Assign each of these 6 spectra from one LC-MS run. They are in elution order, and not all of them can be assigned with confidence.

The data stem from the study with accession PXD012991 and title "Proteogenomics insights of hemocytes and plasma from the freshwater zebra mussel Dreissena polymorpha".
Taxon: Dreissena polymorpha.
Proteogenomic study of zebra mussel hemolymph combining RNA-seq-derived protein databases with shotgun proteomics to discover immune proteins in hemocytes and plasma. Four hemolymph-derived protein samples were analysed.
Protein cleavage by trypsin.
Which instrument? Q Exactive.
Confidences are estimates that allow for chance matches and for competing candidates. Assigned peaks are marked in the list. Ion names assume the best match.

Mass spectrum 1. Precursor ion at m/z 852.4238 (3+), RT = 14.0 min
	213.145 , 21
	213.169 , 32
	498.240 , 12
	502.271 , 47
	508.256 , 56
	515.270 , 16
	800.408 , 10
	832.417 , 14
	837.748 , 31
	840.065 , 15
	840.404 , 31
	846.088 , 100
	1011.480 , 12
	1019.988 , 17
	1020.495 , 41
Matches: none found

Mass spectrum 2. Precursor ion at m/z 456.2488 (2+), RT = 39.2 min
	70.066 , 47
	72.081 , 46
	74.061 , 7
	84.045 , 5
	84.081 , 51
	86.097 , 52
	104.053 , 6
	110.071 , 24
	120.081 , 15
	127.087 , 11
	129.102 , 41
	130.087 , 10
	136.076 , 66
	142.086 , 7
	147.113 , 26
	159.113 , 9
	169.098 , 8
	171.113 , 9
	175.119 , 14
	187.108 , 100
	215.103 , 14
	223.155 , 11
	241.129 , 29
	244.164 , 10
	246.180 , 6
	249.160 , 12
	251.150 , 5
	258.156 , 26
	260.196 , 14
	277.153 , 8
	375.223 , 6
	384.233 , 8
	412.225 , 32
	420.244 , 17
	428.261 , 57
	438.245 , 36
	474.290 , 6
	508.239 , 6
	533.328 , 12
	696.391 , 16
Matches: unassigned

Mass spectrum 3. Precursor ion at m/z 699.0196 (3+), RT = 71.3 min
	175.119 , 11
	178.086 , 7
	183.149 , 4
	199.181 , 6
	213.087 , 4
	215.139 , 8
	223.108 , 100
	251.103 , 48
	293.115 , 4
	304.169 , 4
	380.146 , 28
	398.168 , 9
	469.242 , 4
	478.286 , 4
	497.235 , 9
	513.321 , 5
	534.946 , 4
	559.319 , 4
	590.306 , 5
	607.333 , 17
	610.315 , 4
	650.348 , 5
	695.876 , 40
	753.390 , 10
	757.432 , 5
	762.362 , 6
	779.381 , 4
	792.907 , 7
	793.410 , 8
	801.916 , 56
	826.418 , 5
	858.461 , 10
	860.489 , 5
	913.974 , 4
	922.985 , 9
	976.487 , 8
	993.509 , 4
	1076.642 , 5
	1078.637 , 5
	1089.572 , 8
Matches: no peptide assigned

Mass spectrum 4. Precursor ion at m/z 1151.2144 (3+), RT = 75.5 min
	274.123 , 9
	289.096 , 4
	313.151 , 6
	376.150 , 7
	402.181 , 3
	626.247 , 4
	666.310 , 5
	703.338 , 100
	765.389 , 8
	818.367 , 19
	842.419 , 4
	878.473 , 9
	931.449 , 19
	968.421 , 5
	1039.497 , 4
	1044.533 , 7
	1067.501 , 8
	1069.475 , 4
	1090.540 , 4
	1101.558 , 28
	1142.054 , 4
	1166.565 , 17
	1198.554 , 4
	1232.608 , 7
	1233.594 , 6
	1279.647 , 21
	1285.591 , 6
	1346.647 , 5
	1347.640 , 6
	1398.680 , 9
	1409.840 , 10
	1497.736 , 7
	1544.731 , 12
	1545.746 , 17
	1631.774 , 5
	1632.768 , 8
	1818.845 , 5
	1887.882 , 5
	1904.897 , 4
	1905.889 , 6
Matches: no confident match

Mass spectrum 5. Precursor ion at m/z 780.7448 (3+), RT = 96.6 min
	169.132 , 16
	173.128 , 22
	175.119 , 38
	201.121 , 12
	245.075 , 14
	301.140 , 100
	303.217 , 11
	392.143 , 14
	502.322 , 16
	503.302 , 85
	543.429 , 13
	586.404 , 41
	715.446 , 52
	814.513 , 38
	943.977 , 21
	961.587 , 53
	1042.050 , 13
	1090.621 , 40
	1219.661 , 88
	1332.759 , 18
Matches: not identified

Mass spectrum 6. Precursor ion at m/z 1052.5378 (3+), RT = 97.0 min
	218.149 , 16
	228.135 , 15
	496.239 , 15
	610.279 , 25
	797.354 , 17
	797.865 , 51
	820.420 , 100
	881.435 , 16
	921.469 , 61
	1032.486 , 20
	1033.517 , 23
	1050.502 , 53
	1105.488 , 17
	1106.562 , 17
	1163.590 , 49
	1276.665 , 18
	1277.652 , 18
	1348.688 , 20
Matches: no confident match